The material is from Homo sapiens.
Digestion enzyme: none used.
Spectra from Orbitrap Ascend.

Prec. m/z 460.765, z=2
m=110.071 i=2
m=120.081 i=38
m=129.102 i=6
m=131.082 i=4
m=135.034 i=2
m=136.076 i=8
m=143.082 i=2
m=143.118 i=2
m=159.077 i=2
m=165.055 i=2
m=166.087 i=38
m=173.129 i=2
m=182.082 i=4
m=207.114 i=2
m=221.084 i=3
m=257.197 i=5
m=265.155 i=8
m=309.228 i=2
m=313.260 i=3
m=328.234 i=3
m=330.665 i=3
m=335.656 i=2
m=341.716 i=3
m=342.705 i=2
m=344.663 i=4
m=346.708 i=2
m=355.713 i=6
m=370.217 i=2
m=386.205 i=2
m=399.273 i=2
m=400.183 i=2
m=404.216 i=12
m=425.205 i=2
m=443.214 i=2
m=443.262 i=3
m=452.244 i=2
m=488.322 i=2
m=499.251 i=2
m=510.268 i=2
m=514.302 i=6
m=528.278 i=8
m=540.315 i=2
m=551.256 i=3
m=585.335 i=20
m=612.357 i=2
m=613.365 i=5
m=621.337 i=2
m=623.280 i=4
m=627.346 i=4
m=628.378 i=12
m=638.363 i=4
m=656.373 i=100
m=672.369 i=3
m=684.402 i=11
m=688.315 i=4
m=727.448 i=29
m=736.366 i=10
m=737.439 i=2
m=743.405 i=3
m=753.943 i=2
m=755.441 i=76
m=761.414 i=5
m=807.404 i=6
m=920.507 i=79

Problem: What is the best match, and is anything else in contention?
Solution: KKGEAAAVF
Assignment confidence: 0.99

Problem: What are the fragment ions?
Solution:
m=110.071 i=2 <n/a>
m=120.081 i=38 <immonium F>
m=129.102 i=6 <n/a>
m=131.082 i=4 <n/a>
m=135.034 i=2 <n/a>
m=136.076 i=8 <n/a>
m=143.082 i=2 <int AA>
m=143.118 i=2 <n/a>
m=159.077 i=2 <n/a>
m=165.055 i=2 <n/a>
m=166.087 i=38 <y1>
m=173.129 i=2 <n/a>
m=182.082 i=4 <n/a>
m=207.114 i=2 <n/a>
m=221.084 i=3 <n/a>
m=257.197 i=5 <b2>
m=265.155 i=8 <y2>
m=309.228 i=2 <n/a>
m=313.260 i=3 <n/a>
m=328.234 i=3 <n/a>
m=330.665 i=3 <n/a>
m=335.656 i=2 <n/a>
m=341.716 i=3 <n/a>
m=342.705 i=2 <n/a>
m=344.663 i=4 <n/a>
m=346.708 i=2 <n/a>
m=355.713 i=6 <n/a>
m=370.217 i=2 <n/a>
m=386.205 i=2 <int KGEA>
m=399.273 i=2 <n/a>
m=400.183 i=2 <n/a>
m=404.216 i=12 <n/a>
m=425.205 i=2 <n/a>
m=443.214 i=2 <n/a>
m=443.262 i=3 <b4>
m=452.244 i=2 <n/a>
m=488.322 i=2 <n/a>
m=499.251 i=2 <n/a>
m=510.268 i=2 <n/a>
m=514.302 i=6 <b5>
m=528.278 i=8 <n/a>
m=540.315 i=2 <n/a>
m=551.256 i=3 <n/a>
m=585.335 i=20 <b6>
m=612.357 i=2 <n/a>
m=613.365 i=5 <n/a>
m=621.337 i=2 <n/a>
m=623.280 i=4 <n/a>
m=627.346 i=4 <n/a>
m=628.378 i=12 <a7>
m=638.363 i=4 <b7-H2O>
m=656.373 i=100 <b7>
m=672.369 i=3 <n/a>
m=684.402 i=11 <n/a>
m=688.315 i=4 <n/a>
m=727.448 i=29 <a8>
m=736.366 i=10 <n/a>
m=737.439 i=2 <n/a>
m=743.405 i=3 <n/a>
m=753.943 i=2 <n/a>
m=755.441 i=76 <b8>
m=761.414 i=5 <n/a>
m=807.404 i=6 <n/a>
m=920.507 i=79 <n/a>

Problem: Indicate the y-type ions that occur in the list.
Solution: y1 and y2.

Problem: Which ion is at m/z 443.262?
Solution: The peak at m/z 443.262 comes from b4, that is, the first 4 residues (KKGE), charge 1+.

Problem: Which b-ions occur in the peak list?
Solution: b2, b4, b5, b6, b7 and b8.

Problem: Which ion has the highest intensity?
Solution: The annotation at m/z 656.373 is b7, which stands for the first 7 residues (KKGEAAA), charge 1+.